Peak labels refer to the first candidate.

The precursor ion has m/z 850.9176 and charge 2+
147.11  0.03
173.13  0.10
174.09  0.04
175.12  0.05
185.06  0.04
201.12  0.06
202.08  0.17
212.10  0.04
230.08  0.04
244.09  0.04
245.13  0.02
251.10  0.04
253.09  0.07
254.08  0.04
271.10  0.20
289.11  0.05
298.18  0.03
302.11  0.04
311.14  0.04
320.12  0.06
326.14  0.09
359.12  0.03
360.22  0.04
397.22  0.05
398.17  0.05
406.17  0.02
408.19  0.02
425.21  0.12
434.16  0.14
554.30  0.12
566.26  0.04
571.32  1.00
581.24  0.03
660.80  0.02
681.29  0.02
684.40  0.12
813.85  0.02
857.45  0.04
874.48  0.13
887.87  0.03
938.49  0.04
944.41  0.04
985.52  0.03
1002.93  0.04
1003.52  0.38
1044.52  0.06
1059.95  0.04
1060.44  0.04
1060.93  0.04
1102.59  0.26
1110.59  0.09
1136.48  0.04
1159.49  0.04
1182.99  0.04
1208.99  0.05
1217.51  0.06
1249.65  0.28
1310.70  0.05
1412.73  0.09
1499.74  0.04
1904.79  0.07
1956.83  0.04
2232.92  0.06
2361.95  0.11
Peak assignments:
| m/z | ion |
|---|---|
| 147.11 | y1 +K |
| 360.22 | y3 +NV |
| 571.32 | y5 +PN |
| 684.40 | y6 +I |
| 874.48 | y7 +W[+3.9949] |
| 1003.52 | y8 +E |
| 1102.59 | y9 +V |
| 1249.65 | y10 +F |
| 1412.73 | y11 +Y |
| 1499.74 | y12 +S |
| 202.08 | b2 +NS |
| 289.11 | b3 +S |
| 554.30 | y5-17 |
| 857.45 | y7-17 |
| 185.06 | b2-17 |
| 271.10 | b3-18 |
| 434.16 | b4-18 |
| 581.24 | b5-18 |
| 681.29 | b6-17 |
| 174.09 | a2 |
| 212.10 | internal PN |
| 251.10 | internal SY |
| 302.11 | internal EW[+3.9949]-18 |
| 311.14 | internal YF |
| 320.12 | internal EW[+3.9949] |
| 326.14 | internal PNN |
| 398.17 | internal SYF |
| 425.21 | internal PNNV |
| 566.26 | internal FVEW[+3.9949] |
Shortlist:
1. NSSYFVEW[+3.9949]IPNNVK - 0.90
Calculated monoisotopic mass: 1699.8206 Da
Precursor error: +0.0 ppm
Matched intensity: 70%
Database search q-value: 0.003

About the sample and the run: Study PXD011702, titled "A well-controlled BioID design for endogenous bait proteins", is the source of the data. The sample was taken from Homo sapiens. Sample details: strain: HCT116; material: cells; treatment: doxorubicin and biotin; dose: doxorubicin 1 µM; biotin 50 µM; time: 24 h; medium: McCoy's 5A with dialyzed FBS; extract: streptavidin enrichment of biotinylated proteins. Protein digestion was performed with trypsin. Instrument for these spectra: Q Exactive. These are deconvoluted peaks, so an ion of higher charge, the precursor included, can appear at its 1+ m/z.